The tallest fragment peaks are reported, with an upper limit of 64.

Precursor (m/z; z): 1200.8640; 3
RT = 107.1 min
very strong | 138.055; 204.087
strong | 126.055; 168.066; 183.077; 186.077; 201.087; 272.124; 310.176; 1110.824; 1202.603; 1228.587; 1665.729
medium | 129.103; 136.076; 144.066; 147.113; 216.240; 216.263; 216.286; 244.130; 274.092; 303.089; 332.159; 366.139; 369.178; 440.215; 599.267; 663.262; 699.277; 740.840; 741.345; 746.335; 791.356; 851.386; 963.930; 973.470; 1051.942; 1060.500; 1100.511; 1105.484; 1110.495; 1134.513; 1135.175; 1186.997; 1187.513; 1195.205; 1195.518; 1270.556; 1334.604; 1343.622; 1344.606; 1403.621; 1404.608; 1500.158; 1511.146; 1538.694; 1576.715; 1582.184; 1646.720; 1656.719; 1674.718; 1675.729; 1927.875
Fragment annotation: 147.113 = y1, 310.176 = y2, 599.267 = y5, 746.335 = y6, 973.470 = y9, 1060.500 = y10, 1228.587 = y12, 1343.622 = y13, 740.840 = y14^2+, 963.930 = y18^2+, 1105.484 = y21^2+, 1110.495 = y33^3+, 201.087 = b2, 272.124 = b3, 369.178 = b4, 440.215 = b5, 1334.604 = b14, 1674.718 = b18, 1186.997 = b24^2+, 129.103 = y1-H2O, 183.077 = b2-H2O, 1656.719 = b18-H2O, 1051.942 = b22-H2O^2+, 244.130 = a3, 1195.205 = p-NH3^3+, 332.159 = int. PAY, 663.262 = int. PAYSED, 699.277 = int. PEYGHD, 136.076 = imm Y, 741.345 = y14^2+ 13C, 1675.729 = b18 13C
Call: (+42.01)-SAAPAYSEDKGGSAGPGEPEYGHDPASGGIFSSDYK 90%
Chemical formula: C156H222N40O59
Theoretical neutral mass: 3599.5601 Da
Error: +2.8 ppm
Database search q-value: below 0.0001
Precursor neutral mass: 3599.570 Da
Order not shown by the fragments: S1-A2, Y6-A14, P16-E18, P19-G22, P25-A26, G28-I30, S32-D34

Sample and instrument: The sample under study is from Homo sapiens. Sample conditions: material: brain tissue; clinical group: idiopathic Parkinson's disease. The digesting enzyme was trypsin. Instrument and fragmentation method: Q Exactive HF, HCD.